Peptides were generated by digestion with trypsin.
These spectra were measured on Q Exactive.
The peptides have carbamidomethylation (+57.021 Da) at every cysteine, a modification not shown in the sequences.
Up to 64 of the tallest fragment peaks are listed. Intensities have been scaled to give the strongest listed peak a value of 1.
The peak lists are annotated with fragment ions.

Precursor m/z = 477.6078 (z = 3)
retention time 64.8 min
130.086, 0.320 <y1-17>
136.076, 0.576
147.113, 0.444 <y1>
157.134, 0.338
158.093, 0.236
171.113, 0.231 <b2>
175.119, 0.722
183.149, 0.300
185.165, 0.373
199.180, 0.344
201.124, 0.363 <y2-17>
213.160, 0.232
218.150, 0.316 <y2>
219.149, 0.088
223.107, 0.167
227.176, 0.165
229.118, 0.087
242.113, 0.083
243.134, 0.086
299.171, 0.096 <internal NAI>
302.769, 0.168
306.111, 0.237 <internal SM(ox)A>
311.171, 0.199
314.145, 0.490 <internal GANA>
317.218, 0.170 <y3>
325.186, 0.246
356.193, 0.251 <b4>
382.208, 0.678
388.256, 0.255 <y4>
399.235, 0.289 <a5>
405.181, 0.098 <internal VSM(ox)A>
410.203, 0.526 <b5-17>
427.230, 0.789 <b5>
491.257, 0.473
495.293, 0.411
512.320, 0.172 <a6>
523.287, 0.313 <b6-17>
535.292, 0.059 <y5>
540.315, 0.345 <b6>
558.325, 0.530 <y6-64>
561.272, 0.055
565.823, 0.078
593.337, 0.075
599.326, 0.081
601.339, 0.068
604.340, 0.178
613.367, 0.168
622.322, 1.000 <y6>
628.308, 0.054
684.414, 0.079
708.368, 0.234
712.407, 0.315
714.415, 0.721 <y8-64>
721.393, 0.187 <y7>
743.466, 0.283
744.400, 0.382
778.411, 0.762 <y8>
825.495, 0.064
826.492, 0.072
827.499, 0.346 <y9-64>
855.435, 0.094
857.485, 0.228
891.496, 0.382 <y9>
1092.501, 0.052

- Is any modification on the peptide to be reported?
  Yes, this peptide carries oxidation on M11.

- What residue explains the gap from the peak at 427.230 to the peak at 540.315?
  The step is 113.085; leucine or isoleucine (L/I) has residue mass 113.084 and matches it.

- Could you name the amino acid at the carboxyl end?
  K, that is, lysine.

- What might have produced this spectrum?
  LGANAILGVSM(ox)AVAK
Probability correct: 0.99

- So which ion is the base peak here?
  The peak at m/z 622.322 is y6: the last 6 residues (SMAVAK), charge 1+.